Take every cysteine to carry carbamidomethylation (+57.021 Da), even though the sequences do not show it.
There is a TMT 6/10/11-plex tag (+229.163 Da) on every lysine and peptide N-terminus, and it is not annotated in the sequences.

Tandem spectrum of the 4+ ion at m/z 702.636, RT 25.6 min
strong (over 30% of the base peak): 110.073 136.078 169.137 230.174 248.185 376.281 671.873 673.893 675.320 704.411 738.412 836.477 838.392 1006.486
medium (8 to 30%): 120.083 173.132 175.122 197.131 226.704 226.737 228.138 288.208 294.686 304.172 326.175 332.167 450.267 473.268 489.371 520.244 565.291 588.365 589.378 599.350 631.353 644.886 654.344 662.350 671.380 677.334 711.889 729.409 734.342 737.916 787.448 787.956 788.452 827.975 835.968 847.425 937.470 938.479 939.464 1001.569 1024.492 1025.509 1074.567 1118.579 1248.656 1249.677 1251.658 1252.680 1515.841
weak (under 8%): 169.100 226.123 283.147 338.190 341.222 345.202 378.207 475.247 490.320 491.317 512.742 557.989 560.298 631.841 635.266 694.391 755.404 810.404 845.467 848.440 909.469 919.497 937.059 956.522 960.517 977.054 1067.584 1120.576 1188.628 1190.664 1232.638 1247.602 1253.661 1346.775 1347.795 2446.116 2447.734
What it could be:
#1 DQSDYVSIPVEGPYKPVHYR [high]
Formula: C123[13C]8H197N29[15N]2O37
Matched intensity: 37%
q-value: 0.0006
Order not fixed by the main ion series: E11-G12, P13-K15, P16-V17
Interpreted peaks:
m/z 675.32: b(4)
m/z 136.08: immonium Y
m/z 230.17: intact tag
m/z 838.39: b(5)
m/z 1006.49: b(7)-H2O
m/z 110.07: immonium H
m/z 175.12: y(1)
m/z 835.97: y(12)²⁺
m/z 788.45: y(11)²⁺ M+2
m/z 1025.51: b(7) M+1
m/z 671.38: y(5)
m/z 737.92: y(10)²⁺
m/z 1024.49: b(7)
m/z 644.89: y(8)²⁺
m/z 787.96: y(11)²⁺ M+1
m/z 938.48: b(6) M+1
m/z 787.45: y(11)²⁺
m/z 937.47: b(6)
m/z 473.27: b(2)
m/z 326.18: internal PVE
m/z 729.41: y(10)-NH3²⁺
m/z 654.34: y(5)-NH3
m/z 560.30: b(3)
m/z 977.05: y(15)-NH3²⁺
m/z 338.19: y(2)
m/z 810.40: a(5)
m/z 1120.58: b(8)-NH3
m/z 909.47: a(6)
m/z 345.20: b(1)
m/z 475.25: y(3)

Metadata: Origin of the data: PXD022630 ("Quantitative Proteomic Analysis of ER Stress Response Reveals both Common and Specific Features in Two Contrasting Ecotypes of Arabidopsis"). Species of origin: Arabidopsis thaliana. The study compares the proteome response to endoplasmic reticulum stress, induced by tunicamycin, in seedlings of two Arabidopsis ecotypes (Col and Ler) differing in stress sensitivity, with a bzip28 bzip60 double mutant in the Col background as a further control. Untreated and treated seedlings were analysed in three biological replicates using TMT isobaric labelling, so each run holds a mix of conditions. Sample conditions: material: whole seedlings. The sample was digested using trypsin. The measurements used Q Exactive as the mass spectrometer and HCD for fragmentation.